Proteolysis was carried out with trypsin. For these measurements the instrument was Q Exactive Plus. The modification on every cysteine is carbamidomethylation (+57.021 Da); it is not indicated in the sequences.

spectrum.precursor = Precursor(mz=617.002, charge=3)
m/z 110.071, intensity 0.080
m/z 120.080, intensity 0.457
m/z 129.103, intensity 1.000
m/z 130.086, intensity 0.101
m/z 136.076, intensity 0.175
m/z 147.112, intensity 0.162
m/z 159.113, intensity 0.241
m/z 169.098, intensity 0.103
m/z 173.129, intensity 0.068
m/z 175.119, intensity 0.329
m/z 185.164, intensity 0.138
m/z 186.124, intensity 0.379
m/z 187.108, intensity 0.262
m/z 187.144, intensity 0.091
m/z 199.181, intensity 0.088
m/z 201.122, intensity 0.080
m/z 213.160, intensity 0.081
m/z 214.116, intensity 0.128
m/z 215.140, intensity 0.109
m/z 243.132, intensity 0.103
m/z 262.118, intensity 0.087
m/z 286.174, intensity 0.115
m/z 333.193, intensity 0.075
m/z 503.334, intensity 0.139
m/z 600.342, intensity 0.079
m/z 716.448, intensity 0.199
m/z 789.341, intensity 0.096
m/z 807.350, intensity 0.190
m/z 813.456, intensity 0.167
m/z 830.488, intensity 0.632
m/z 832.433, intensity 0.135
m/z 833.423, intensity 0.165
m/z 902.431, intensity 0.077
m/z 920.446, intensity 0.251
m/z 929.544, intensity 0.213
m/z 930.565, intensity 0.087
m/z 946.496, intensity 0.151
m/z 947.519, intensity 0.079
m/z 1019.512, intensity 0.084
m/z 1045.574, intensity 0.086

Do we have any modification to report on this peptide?
Modifications to report: none.

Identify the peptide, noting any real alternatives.
GKFDEETLVNVNSIKR
Certainty: firm, 99%

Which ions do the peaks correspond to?
830.49  y7
120.08  imm F
186.12  b2
175.12  y1
920.45  b8
929.54  y8
716.45  y6
807.35  b7
813.46  y7-17
503.33  y4
185.16  internal LV-28
832.43  y14^2+
215.14  internal TL
169.10  b2-17
789.34  b7-18
187.14  internal TL-28
1019.51  b9
213.16  internal LV
201.12  internal SI
600.34  y5-17
902.43  b8-18
333.19  b3
173.13  internal SI-28

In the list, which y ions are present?
y1, y4, y6, y7, y8 and y14.

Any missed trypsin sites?
Missed cleavages: 2; C-terminal to K2 and K15.